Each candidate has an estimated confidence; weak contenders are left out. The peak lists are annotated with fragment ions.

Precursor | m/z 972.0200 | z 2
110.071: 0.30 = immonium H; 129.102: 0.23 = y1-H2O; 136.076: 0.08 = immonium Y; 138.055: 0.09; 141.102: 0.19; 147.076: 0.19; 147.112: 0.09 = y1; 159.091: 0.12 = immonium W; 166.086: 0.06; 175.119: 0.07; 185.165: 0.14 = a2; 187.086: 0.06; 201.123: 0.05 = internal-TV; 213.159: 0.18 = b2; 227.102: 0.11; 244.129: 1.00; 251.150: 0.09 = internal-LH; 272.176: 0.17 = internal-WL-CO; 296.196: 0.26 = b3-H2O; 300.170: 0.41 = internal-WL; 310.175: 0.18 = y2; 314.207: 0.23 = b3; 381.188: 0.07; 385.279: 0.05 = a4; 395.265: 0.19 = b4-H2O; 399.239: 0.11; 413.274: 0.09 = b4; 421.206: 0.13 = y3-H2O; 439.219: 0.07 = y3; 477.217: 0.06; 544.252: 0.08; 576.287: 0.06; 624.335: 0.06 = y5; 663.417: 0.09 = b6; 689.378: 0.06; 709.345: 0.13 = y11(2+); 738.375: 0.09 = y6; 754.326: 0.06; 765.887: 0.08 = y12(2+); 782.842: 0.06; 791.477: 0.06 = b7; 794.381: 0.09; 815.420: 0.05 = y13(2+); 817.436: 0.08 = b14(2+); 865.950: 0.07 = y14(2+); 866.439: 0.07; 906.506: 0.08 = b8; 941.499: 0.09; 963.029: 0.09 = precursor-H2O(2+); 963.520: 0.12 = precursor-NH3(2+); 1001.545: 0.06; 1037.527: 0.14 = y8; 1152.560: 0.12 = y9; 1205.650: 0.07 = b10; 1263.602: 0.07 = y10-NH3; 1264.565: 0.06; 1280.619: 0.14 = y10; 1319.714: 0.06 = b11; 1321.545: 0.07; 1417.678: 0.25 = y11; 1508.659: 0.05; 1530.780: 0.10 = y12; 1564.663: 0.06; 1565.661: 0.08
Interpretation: VLTVLHQDWLNGKEYK (99%)
Mods: none
Monoisotopic mass: 1942.0312 Da
Share of listed intensity explained: 63%
Bond coverage: 12 of 15
Observed mass: 1942.025 Da

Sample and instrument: Sample from Homo sapiens. Conditions of this sample: material: urine; clinical group: healthy; extract: protein fraction (ultrafiltration retentate, digested); fraction: fraction 7-9; method: LC-MS/MS, Q Exactive. MS/MS fragmentation: HCD.